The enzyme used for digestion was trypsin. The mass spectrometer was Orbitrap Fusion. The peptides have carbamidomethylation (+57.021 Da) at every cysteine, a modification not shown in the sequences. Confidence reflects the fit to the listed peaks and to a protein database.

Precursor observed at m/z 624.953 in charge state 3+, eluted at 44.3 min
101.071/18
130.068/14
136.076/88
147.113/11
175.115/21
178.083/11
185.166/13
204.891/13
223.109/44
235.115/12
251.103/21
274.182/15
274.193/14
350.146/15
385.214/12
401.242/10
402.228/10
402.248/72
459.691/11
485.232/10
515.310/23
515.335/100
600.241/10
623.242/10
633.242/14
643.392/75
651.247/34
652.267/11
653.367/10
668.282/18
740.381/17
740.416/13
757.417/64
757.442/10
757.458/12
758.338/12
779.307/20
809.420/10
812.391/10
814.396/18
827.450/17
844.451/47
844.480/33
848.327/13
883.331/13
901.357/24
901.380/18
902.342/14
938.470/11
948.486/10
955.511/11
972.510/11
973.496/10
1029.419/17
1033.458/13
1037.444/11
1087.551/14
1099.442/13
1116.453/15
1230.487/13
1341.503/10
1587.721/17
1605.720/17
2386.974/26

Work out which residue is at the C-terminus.
The residue is arginine (R).

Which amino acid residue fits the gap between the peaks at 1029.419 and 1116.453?
The residue matching the gap of 87.034 is serine (S), residue mass 87.032.

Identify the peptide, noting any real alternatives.
YSPHDWDQSNQLQVR
Assignment confidence: very high, 99%
Other contenders: none close

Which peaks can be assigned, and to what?
515.335 -> y4 | 136.076 -> Y immonium | 643.392 -> y5 | 402.248 -> y3 | 844.451 -> y7 | 223.109 -> a2 | 901.357 -> b7 | 251.103 -> b2 | 101.071 -> Q immonium | 1605.720 -> y13-NH3 | 827.450 -> y7-NH3 | 1029.419 -> b8 | 274.182 -> y2 | 350.146 -> internal PHD | 1116.453 -> b9 | 1087.551 -> y9 | 740.416 -> y6-NH3 | 883.331 -> b7-H2O | 1230.487 -> b10 | 385.214 -> y3-NH3 | 972.510 -> y8 | 955.511 -> y8-NH3 | 600.241 -> b5 | 1341.503 -> b11-NH3 | 757.442 -> y6

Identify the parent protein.
Tektin (G2HEL6, Pan troglodytes), residues 89 to 103; the same sequence is also encoded elsewhere (other genes: 2).